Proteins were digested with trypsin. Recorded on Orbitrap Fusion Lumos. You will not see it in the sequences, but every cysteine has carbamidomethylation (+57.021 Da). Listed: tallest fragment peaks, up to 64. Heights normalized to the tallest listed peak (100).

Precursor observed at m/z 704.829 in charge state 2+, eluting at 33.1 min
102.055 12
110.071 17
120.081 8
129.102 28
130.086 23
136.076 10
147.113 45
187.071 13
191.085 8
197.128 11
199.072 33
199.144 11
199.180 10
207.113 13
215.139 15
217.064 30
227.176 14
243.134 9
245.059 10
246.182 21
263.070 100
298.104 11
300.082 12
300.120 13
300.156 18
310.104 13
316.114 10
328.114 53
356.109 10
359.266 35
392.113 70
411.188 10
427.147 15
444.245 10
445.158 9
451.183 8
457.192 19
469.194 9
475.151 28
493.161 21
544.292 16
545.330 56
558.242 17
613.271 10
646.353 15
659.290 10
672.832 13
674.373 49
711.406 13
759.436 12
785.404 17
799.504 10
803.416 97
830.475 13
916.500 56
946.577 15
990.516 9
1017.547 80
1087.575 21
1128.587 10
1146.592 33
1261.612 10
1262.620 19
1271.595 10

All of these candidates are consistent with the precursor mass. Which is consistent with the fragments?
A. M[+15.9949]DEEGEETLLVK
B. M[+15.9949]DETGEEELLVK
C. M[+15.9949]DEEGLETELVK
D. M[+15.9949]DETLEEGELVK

(D)
Matched b and y ions: 8 for A, 10 for B, 8 for C and 13 for D.

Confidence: very strong
Peak assignments: [(263.070, "b2"), (803.416, "y7"), (1017.547, "y9"), (392.113, "b3"), (545.330, "y5"), (916.500, "y8"), (328.114, "b3-64"), (674.373, "y6"), (147.113, "y1"), (359.266, "y3"), (199.072, "b2-64"), (1146.592, "y10"), (129.102, "y1-18"), (475.151, "b4-18"), (130.086, "y1-17"), (246.182, "y2"), (493.161, "b4"), (300.156, "int(GEL)"), (785.404, "y7-18"), (215.139, "int(TL)"), (187.071, "int(EG)"), (672.832, "precursor-64^2+"), (102.055, "imm(E)"), (298.104, "int(EEG-18)"), (197.128, "int(TL-18)"), (245.059, "b2-18"), (316.114, "int(EEG)"), (1128.587, "y10-18"), (1261.612, "y11"), (445.158, "int(EEGE)"), (243.134, "int(LE)")]